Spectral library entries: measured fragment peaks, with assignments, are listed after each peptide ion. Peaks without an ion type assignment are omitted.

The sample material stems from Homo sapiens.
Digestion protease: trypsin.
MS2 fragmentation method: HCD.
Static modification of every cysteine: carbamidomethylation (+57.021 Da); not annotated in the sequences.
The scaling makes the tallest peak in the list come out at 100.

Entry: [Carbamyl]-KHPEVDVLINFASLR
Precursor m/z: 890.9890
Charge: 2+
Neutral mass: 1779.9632
(120.081 2) immonium F
(172.107 1) b1
(175.118 5) y1
(201.123 1) int(SL)
(219.112 1) int(FA)
(227.102 5) int(PE)
(228.134 1) int(IN)
(235.118 7) int(HP)
(281.172 1) a2
(291.156 10) b2-18
(292.139 6) b2-17
(309.166 5) b2
(326.170 3) int(PEV)
(375.234 1) y3
(441.197 5) int(PEVD)
(446.271 1) y4
(518.233 2) b4-17
(540.263 3) int(PEVDV)
(593.337 3) y5
(617.303 1) b5-17
(653.351 3) int(PEVDVL)
(690.356 1) y6-17
(707.381 5) y6
(732.329 1) b6-17
(736.906 3) y13^2+
(796.430 18) y14-18^2+
(805.436 7) y14^2+
(820.466 7) y7
(831.398 1) b7-17
(882.472 5) prec-17^2+
(933.550 7) y8
(944.482 1) b8-17
(1032.616 13) y9
(1147.643 11) y10
(1246.711 11) y11
(1357.744 1) y12-18
(1375.753 11) y12
(1454.795 3) y13-18
(1472.805 100) y13
END
Certainty: secure